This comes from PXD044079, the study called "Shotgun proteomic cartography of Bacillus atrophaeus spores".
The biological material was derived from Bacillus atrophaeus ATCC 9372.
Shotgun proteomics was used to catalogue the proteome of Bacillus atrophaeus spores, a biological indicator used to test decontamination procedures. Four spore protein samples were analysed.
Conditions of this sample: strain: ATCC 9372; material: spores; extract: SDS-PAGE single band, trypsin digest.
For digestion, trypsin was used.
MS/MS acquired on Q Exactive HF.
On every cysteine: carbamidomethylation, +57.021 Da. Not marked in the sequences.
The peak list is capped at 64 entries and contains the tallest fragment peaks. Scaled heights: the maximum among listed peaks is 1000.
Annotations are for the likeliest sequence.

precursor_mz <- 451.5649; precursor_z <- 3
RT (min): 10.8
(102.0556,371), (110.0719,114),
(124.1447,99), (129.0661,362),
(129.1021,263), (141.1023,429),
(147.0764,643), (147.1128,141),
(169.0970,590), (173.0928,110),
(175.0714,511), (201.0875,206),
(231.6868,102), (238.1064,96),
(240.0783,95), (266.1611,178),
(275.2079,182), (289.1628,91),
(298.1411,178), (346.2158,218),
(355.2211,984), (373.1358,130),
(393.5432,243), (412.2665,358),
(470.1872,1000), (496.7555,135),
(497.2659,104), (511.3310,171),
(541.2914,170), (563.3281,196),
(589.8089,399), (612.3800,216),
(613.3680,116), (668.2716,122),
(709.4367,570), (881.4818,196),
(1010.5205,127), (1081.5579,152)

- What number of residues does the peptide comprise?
  Residues: 13.

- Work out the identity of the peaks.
  147.11: y1 +K
275.21: y2 +K
412.27: y3 +H
511.33: y4 +V
612.38: y5 +T
709.44: y6 +P
355.22: y6++
881.48: y8 +GD
1010.52: y9 +E
1081.56: y10 +A
541.29: y10++
589.81: y11++ +P
393.54: y11+++
175.07: b2 +SS
129.10: y1-H2O
346.22: y6-H2O++
496.76: y9-H2O++
147.08: a2
141.10: int(PA-CO)
169.10: int(PA)
173.09: int(AE-CO)
201.09: int(AE)
266.16: int(HK)
298.14: int(PAE)
373.14: int(AEGD)
470.19: int(PAEGD)
563.33: int(PTVHK)
102.06: Imm-E
110.07: Imm-H

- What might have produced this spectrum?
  {"SSPAEGDPTVHKK": "almost certain, 99%"}